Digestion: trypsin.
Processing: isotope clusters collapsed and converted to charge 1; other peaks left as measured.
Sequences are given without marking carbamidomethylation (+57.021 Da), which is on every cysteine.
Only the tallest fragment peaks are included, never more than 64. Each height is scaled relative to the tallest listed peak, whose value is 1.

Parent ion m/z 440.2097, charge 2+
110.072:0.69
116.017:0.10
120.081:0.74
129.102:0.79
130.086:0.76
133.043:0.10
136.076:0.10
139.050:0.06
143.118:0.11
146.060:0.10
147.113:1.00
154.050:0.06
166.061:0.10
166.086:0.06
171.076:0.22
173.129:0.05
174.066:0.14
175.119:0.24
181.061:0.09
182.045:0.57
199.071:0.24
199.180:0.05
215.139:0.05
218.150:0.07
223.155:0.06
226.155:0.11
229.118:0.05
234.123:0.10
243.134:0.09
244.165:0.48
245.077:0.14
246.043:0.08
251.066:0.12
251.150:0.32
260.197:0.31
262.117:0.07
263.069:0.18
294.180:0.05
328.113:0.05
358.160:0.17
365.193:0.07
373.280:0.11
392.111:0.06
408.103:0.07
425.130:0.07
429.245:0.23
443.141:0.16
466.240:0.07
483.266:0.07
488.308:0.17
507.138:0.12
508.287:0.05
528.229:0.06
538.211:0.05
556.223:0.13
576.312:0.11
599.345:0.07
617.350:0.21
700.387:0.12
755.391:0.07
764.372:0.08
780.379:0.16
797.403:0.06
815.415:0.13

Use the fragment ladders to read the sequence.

Precursor m/z 440.2097 at 2+ works out to 878.405 Da neutral mass.

y series, C-terminal residue first, counted from water plus a proton (19.018):
y1 147.113: +128.095 = K
y2 260.197: +113.084 = L/I
y3 373.280: +113.083 = L/I
y4 488.308: +115.028 = D
y5 617.350: +129.042 = E
Gap between the last y ion and the whole peptide (MH+): 262.06 = a gap, perhaps D + M(+15.99), or M + M

The b series goes from the N-terminus, and its starting value is a proton (1.007):
b2 263.069: +262.062 = a gap, perhaps D + M(+15.99), or M + M
b3 392.111: +129.042 = E
b4 507.138: +115.027 = D
The whole peptide (MH+ - H2O) lies 354.26 above the last b ion, matching an unresolved gap

Together the steps give [gap 262.062]EDLLK, with each open stretch written as its mass. I and L are not distinguished.

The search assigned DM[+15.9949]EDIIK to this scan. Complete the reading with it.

Gap 262.062 -> DM[+15.9949] (262.062)
Peptide mass: 878.406 Da (calculated).

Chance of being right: 99%
Marked peaks: y1-18 at 129.102; y1-17 at 130.086; y1 at 147.113; b2-64 at 199.071; y2 at 260.197; b2 at 263.069; b3-64 at 328.113; EDI internal at 358.160; y3 at 373.280; b3 at 392.111; b4-64 at 443.141; y4 at 488.308; b4 at 507.138; b5-64 at 556.223; y5-18 at 599.345; y5 at 617.350; y6-64 at 700.387